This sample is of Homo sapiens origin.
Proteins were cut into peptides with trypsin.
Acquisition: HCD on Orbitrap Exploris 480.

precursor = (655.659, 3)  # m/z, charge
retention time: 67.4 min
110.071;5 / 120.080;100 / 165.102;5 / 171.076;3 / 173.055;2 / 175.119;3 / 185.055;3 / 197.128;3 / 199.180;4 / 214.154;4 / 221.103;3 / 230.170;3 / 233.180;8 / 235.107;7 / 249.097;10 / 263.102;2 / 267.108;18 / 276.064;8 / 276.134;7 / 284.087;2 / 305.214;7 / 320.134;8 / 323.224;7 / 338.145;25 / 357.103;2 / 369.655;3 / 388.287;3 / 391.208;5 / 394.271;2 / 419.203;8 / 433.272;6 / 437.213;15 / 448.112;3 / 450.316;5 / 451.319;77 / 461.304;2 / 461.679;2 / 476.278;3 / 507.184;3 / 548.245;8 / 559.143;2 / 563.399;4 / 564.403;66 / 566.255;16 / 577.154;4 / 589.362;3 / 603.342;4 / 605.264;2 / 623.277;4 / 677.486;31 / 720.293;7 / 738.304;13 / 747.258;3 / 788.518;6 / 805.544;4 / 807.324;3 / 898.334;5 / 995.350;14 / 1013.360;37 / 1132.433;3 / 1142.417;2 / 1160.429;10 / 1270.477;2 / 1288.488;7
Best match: EHAVEGDC[Carbamidomethyl]DFQLLK[TMTpro]
Estimated probability: 0.99
Other possibilities: none close
Modifications: carbamidomethylation on C8 and a TMTpro tag on K14; Chemical formula: C79[13C]7H134N20[15N]2O28S; Intensity explained: 84%; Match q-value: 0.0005; Protein: Alpha-2-HS-glycoprotein (AHSG, P02765); Species: Homo sapiens
Assigned peaks: 120.08 = Imm-F; 451.32 = y1; 564.40 = y2; 1013.36 = b9; 677.49 = y3; 338.15 = b3; 267.11 = b2; 566.26 = b5; 437.21 = b4; 995.35 = b9-H2O; 738.30 = b7; 249.10 = b2-H2O; 1160.43 = b10; 419.20 = b4-H2O; 276.06 = internal DC[Carbamidomethyl]; 320.13 = b3-H2O; 548.25 = b5-H2O; 235.11 = internal DF-CO; 305.21 = tag ion; 720.29 = b7-H2O; 1288.49 = b11; 276.13 = internal FQ; 788.52 = y4-NH3; 110.07 = Imm-H; 898.33 = b8; 805.54 = y4; 623.28 = b6; 369.66 = b7 2+; 1132.43 = a10; 448.11 = internal GDC[Carbamidomethyl]D; 507.18 = b9 2+; 173.06 = internal GD; 605.26 = b6-H2O; 1270.48 = b11-H2O; 1142.42 = b10-H2O; 263.10 = internal DF